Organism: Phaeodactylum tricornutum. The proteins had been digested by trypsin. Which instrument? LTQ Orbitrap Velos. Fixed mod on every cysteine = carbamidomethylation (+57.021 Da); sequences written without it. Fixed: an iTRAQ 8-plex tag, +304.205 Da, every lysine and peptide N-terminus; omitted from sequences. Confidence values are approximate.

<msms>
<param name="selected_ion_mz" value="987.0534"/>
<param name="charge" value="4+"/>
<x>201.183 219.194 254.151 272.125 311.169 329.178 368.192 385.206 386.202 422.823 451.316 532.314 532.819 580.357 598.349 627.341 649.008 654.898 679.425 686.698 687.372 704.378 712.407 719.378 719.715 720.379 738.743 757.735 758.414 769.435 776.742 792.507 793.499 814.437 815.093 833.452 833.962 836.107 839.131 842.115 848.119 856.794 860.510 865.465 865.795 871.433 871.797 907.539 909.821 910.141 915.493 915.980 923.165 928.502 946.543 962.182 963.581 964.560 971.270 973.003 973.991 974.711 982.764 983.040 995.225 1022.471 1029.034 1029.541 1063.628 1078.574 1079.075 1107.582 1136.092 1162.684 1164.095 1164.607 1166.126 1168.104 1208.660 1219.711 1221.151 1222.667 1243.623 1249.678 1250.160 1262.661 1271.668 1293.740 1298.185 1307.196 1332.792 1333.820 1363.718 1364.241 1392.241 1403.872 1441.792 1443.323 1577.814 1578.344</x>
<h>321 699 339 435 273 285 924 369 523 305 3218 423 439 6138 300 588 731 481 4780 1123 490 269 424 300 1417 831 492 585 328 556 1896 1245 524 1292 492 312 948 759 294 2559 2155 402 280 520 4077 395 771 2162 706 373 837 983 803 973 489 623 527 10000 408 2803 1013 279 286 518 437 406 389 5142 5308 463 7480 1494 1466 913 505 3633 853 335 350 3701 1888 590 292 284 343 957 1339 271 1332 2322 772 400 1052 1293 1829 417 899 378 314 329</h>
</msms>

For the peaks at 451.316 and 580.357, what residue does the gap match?
The observed gap, 129.041, agrees with the residue mass of glutamate (E), 129.043.

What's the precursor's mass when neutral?
The value is 3944.184 Da, the product of (m/z − 1.00728) and 4.

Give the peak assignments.
451.316 → y(1)
580.357 → y(2)
679.425 → y(3)
792.507 → y(4)
907.539 → y(5)
964.560 → y(6)
1063.628 → y(7)
532.314 → y(7) 2+
1162.684 → y(8)
1219.711 → y(9)
1332.792 → y(10)
598.349 → b(5) 2+
654.898 → b(6) 2+
769.435 → b(8) 2+
833.962 → b(9) 2+
915.493 → b(10) 2+
973.003 → b(11) 2+
1029.541 → b(12) 2+
1079.075 → b(13) 2+
1107.582 → b(14) 2+
1136.092 → b(15) 2+
1164.607 → b(16) 2+
1221.151 → b(17) 2+
1271.668 → b(18) 2+
1307.196 → b(19) 2+
1363.718 → b(20) 2+
1392.241 → b(21) 2+
1441.792 → b(22) 2+
946.543 → y(6)-H2O
1262.661 → b(18)-H2O 2+
1298.185 → b(19)-H2O 2+
272.125 → internal VGD
329.178 → internal GGLT
385.206 → internal DLVG
532.819 → y(7) 2+ 13C

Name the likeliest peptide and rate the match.
SKIEEINDEYDLVGGGLTALGVVGDLVEK
Certainty: 99%

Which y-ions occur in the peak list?
y1, y2, y3, y4, y5, y6, y7, y8, y9 and y10.

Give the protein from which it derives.
Uncharacterized protein (PTTT1_LOCUS1265, A0A8J9X013), residues 177 to 205.

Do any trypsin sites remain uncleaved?
1, namely after K2.